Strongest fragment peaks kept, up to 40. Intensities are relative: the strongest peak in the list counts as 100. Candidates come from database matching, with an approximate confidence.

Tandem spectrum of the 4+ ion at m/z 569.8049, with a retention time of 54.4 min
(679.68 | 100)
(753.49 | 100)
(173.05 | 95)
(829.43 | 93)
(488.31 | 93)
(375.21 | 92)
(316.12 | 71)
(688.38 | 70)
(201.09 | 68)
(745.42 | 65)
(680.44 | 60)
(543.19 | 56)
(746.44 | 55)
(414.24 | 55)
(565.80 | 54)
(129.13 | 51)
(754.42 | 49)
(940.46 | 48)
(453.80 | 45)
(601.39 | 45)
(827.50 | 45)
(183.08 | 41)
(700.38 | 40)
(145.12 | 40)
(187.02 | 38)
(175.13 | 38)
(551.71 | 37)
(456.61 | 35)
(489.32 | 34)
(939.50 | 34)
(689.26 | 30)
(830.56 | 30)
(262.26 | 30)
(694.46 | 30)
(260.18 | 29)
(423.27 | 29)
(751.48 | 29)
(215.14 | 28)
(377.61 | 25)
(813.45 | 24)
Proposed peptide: TALHHAAFSGHVEMVSLLLSR 0.99
Modified residues: none; Chemical formula: C101H162N30O28S; Calculated monoisotopic mass: 2275.1896 Da; Precursor mass error: +0.4 ppm; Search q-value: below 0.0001; Precursor neutral mass: 2275.190 Da; Order taken from the database: T1-A2, L3-H4, H5-A6, A7-H11, V12-E13
Peaks accounted for:
y1: 175.13
y2: 262.26
y3: 375.21
y4: 488.31
y5: 601.39
y6: 688.38
b2: 173.05
b4: 423.27
b6++: 316.12
b11++: 565.80
b11+++: 377.61
b13++: 679.68
b13+++: 453.80
b14++: 745.42
a2: 145.12
y4 isotope: 489.32
y6 isotope: 689.26

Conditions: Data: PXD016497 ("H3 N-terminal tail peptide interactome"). Sample origin: Xenopus laevis. Experimental condition: material: egg extract; extract: biotinylated H3.3 N-terminal tail peptide pull-down, streptavidin beads. Protein digestion was performed with trypsin. Precursors were fragmented using HCD; instrument: Orbitrap Fusion. MS2 resolution: low (0.5 m/z tolerance).